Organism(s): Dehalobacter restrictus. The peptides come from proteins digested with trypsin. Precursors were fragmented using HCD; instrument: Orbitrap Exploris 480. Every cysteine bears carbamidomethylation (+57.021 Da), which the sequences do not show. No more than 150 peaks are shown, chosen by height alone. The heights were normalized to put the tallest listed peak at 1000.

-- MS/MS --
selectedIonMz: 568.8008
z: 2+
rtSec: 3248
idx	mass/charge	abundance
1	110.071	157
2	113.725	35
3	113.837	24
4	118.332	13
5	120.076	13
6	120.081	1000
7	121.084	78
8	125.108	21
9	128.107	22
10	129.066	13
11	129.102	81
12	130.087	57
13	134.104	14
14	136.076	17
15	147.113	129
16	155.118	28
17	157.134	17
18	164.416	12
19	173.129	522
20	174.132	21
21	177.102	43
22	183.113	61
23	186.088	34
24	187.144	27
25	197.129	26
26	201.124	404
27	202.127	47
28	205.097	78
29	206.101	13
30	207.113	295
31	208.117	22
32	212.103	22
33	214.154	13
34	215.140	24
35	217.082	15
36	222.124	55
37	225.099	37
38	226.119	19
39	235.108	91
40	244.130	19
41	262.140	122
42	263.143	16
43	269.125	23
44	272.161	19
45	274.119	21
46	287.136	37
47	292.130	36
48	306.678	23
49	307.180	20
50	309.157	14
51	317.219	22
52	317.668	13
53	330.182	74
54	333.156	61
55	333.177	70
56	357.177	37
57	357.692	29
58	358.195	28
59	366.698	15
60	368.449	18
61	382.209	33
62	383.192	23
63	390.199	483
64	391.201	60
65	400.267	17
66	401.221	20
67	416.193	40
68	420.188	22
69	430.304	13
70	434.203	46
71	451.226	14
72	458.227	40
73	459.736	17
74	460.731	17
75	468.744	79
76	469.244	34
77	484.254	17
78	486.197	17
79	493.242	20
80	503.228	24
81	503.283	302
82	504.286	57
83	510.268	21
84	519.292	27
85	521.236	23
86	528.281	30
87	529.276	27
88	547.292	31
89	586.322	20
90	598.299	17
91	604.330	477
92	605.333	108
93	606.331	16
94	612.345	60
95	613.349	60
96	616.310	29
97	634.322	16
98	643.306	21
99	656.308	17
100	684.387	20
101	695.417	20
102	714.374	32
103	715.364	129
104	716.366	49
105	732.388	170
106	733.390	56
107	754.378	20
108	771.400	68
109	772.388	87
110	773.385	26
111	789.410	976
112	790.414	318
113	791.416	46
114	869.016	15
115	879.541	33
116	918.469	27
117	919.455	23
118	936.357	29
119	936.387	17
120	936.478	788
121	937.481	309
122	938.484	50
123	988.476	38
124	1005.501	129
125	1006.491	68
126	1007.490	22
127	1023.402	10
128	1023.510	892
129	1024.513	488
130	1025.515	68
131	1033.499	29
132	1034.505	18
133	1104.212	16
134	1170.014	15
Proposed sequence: ISFGQTLGADK - near certain, 99%
Modifications: none; Monoisotopic mass: 1135.5873 Da; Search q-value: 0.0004; Protein match: Cobalamin biosynthesis protein CbiX (GQ588_14570, A0A857DN39); Location: 100-110; Observed mass: 1135.587 Da; Residues the ladder does not order: none
Peak assignments: 147.113: y_1 | 262.140: y_2 | 333.177: y_3 | 390.199: y_4 | 503.283: y_5 | 604.330: y_6 | 732.388: y_7 | 366.698: y_7^2 | 789.410: y_8 | 936.478: y_9 | 468.744: y_9^2 | 1023.510: y_10 | 201.124: b_2 | 634.322: b_6 | 129.102: y_1-18 | 130.087: y_1-17 | 244.130: y_2-18 | 586.322: y_6-18 | 714.374: y_7-18 | 715.364: y_7-17 | 357.692: y_7-18^2 | 771.400: y_8-18 | 772.388: y_8-17 | 918.469: y_9-18 | 919.455: y_9-17 | 459.736: y_9-18^2 | 1005.501: y_10-18 | 1006.491: y_10-17 | 183.113: b_2-18 | 330.182: b_3-18 | 616.310: b_6-18 | 173.129: a_2 | 129.066: int(GA) | 177.102: int(FG-28) | 186.088: int(GQ) | 187.144: int(TL-28) | 197.129: int(TL-18) | 205.097: int(FG) | 207.113: int(SF-28) | 215.140: int(TL) | 235.108: int(SF) | 269.125: int(GQT-18) | 272.161: int(TLG) | 274.119: int(SFG-18) | 287.136: int(GQT) | 292.130: int(SFG) | 333.156: int(FGQ) | 357.177: int(LGAD) | 420.188: int(SFGQ) | 434.203: int(FGQT) | 120.081: imm F | 121.084: imm F isotope | 174.132: a_2 isotope | 202.127: b_2 isotope | 206.101: int(FG) isotope | 208.117: int(SF-28) isotope | 263.143: y_2 isotope | 391.201: y_4 isotope | 469.244: y_9^2 isotope | 504.286: y_5 isotope | 605.333: y_6 isotope | 606.331: y_6 2nd isotope | 716.366: y_7-17 isotope | 733.390: y_7 isotope | 773.385: y_8-17 isotope | 790.414: y_8 isotope | 791.416: y_8 2nd isotope | 937.481: y_9 isotope | 938.484: y_9 2nd isotope | 1007.490: y_10-17 isotope | 1024.513: y_10 isotope | 1025.515: y_10 2nd isotope